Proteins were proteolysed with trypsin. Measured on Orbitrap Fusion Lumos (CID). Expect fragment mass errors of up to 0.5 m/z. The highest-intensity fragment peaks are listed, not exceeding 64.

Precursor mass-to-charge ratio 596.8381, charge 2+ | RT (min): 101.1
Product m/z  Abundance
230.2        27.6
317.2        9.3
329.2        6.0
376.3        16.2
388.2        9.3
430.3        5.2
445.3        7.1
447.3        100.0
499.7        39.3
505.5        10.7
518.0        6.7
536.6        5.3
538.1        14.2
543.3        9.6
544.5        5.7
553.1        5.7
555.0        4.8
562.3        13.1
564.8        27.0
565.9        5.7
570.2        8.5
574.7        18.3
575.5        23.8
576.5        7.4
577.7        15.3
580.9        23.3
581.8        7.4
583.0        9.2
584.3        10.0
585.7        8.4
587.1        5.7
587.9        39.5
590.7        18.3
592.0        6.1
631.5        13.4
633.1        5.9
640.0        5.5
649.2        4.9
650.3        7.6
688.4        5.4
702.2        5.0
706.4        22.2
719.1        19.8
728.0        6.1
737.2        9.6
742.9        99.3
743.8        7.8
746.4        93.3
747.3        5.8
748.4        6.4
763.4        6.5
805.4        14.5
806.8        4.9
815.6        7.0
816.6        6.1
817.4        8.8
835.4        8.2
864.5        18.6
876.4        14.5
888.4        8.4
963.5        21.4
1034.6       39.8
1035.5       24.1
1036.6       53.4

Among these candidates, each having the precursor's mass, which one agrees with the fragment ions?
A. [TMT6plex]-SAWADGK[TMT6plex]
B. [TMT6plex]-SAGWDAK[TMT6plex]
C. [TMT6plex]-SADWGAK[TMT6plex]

[TMT6plex]-SAGWDAK[TMT6plex], listed as B. A count of matched b and y ions gives 7 for A, 12 for B and 8 for C.

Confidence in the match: secure
Ions assigned: y(1) (376.3), y(2) (447.3), y(3) (562.3), y(4) (748.4), y(5) (805.4), y(6) (876.4), b(1) (317.2), b(2) (388.2), b(3) (445.3), b(5) (746.4), b(6) (817.4), precursor-H2O^2 (587.9), b(5) 13C (747.3)